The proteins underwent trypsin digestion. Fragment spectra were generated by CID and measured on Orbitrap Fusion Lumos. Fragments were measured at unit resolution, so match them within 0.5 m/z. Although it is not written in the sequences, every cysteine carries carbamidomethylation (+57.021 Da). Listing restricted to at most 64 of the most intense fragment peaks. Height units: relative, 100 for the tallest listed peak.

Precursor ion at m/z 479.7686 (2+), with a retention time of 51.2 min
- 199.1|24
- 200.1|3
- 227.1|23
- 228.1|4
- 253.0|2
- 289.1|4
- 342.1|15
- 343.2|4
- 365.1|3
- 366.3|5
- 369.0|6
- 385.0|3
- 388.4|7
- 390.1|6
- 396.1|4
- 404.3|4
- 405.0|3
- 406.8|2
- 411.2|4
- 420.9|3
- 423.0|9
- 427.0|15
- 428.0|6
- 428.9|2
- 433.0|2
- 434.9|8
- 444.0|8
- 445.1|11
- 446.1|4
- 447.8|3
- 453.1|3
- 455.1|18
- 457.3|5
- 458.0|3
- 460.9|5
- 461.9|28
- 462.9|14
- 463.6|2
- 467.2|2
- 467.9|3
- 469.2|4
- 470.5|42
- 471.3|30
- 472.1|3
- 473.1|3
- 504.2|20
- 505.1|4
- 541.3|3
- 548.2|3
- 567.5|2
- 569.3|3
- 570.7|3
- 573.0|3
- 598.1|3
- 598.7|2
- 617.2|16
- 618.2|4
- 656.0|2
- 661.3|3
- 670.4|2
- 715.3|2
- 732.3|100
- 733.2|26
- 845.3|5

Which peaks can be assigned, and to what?
y2 +NR 289.1
y3 +T 390.1
y4 +N 504.2
y5 +I 617.2
y6 +D 732.3
y7 +I 845.3
y7++ 423.0
b2 +LI 227.1
b3 +D 342.1
b4 +I 455.1
b5 +N 569.3
b6 +T 670.4
y6-NH3 715.3
a2 199.1
a5 541.3
precursor-H2O++ 470.5
y4 isotope 505.1
y5 isotope 618.2
y6 isotope 733.2

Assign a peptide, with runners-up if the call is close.
LIDINTNR
Estimated probability: 0.99

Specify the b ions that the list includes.
b2, b3, b4, b5 and b6.

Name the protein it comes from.
Uncharacterized protein (PIBRA_LOCUS6753, A0A9P0TJU5, Pieris brassicae), residues 541 to 548 (not unique: other genes encoding it, 1).

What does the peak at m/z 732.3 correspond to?
At m/z 732.3: y6, corresponding to the last 6 residues (DINTNR), charge 1+.

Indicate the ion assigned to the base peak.
m/z 732.3: y6, the last 6 residues (DINTNR), charge 1+.